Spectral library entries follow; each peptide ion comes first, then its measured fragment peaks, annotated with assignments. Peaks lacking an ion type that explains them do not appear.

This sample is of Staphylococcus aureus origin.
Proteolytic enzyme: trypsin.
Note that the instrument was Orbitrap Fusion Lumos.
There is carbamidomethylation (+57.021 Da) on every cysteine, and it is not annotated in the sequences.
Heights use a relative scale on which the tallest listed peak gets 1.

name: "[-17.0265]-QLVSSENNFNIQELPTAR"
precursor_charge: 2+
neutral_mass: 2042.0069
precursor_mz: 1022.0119
ions:
- [1416.7245, 0.21, "y12"]
- [1302.6720, 0.22, "y11"]
- [1229.5865, 0.09, "b11"]
- [1188.6350, 0.42, "y10"]
- [1041.5692, 0.41, "y9"]
- [1002.4487, 0.17, "b9"]
- [985.4260, 0.08, "b9-NH3"]
- [927.5316, 0.18, "y8"]
- [838.3545, 0.07, "b8-NH3"]
- [814.4412, 0.45, "y7"]
- [686.3867, 0.21, "y6"]
- [557.3417, 0.33, "y5"]
- [444.2563, 1.00, "y4"]
- [427.2330, 0.08, "y4-NH3"]
- [411.2245, 0.11, "b4"]
- [347.2011, 0.05, "y3"]
- [324.1903, 0.10, "b3"]
- [296.1960, 0.04, "a3"]
- [258.1075, 0.04, "int. QE"]
- [228.1344, 0.06, "int. NI"]
- [200.1392, 0.03, "int. NI-CO"]
- [187.1070, 0.04, "int. VS"]
- [175.1189, 0.08, "y1"]
- [120.0807, 0.03, "F immonium"]
Confidence: firm, 99%

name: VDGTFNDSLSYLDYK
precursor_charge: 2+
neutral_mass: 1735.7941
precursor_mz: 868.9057
ions:
- [1217.5620, 1.00, "y10"]
- [1103.5328, 0.43, "y9"]
- [988.4827, 0.30, "y8"]
- [788.3811, 0.59, "y6"]
- [701.3488, 0.37, "y5"]
- [538.2877, 0.30, "y4"]
- [425.2031, 0.39, "y3"]
- [355.1628, 0.26, "b4-H2O"]
- [310.1758, 0.54, "y2"]
- [274.1040, 0.14, "int. DGT"]
- [272.1271, 0.14, "b3"]
- [215.1017, 0.35, "b2"]
- [147.1123, 0.10, "y1"]
- [136.0757, 0.12, "Y immonium"]
- [129.1021, 0.16, "y1-H2O"]
- [120.0807, 0.19, "F immonium"]
Confidence: firm, 99%